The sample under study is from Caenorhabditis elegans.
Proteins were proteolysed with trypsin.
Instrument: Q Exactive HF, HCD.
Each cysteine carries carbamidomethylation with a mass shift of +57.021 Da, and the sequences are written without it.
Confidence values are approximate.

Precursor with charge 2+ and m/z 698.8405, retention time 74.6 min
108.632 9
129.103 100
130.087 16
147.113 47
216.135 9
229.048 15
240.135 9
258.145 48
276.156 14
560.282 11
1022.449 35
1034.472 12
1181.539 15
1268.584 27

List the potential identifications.
KSFGNDEMLVEK
P(correct): 99%

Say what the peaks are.
y1-H2O = 129.103; y1-NH3 = 130.087; y1 = 147.113; b2 = 216.135; y2-H2O = 258.145; y2 = 276.156; b9 = 1022.449; y9 = 1034.472; y10 = 1181.539; y11 = 1268.584